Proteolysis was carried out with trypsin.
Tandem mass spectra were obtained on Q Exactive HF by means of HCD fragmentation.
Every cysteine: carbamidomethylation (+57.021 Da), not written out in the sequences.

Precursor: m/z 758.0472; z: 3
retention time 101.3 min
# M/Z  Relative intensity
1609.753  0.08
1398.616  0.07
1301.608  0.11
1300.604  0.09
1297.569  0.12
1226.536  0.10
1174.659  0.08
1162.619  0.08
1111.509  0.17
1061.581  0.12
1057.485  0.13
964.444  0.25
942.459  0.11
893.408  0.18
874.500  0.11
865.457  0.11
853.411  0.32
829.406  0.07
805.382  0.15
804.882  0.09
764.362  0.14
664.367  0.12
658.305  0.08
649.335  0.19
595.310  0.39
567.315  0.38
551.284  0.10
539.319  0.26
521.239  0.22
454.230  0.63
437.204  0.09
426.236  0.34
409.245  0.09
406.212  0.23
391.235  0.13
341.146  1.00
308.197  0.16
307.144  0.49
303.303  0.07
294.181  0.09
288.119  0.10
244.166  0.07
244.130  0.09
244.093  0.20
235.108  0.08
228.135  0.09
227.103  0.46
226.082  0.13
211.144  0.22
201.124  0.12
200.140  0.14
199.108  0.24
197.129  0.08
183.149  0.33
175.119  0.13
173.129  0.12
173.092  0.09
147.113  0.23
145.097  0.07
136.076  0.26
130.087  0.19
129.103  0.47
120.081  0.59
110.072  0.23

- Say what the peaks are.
  120.081 [imm. F], 129.103 [y1-18], 130.087 [y1-17], 145.097 [int(TA-28)], 147.113 [y1], 173.092 [int(TA)], 183.149 [a2], 199.108 [int(PE-28)], 200.140 [int(NL-28)], 211.144 [b2], 226.082 [int(EN-18)], 227.103 [int(PE)], 228.135 [int(NL)], 244.093 [int(EN)], 244.130 [int(DK)], 288.119 [int(TAD)], 307.144 [y2], 308.197 [int(LPP)], 341.146 [int(PEN)], 406.212 [y3], 409.245 [int(PPLT)], 426.236 [a4], 437.204 [b4-17], 454.230 [b4], 521.239 [y4], 539.319 [a5], 551.284 [int(PENLP)], 567.315 [b5], 595.310 [int(PPLTAD)], 649.335 [y5], 664.367 [b6], 764.362 [y6], 804.882 [y14^2+], 805.382 [y14^2+ isotope], 853.411 [y15^2+], 874.500 [b8], 893.408 [y7], 964.444 [y8], 1111.509 [y9], 1226.536 [y10], 1297.569 [y11], 1398.616 [y12]

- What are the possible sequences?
  #1 IPENLPPLTADFAEDKDVCK, 99%

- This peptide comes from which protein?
  Albumin (ALB, P02769, Bos taurus), residues 321 to 340.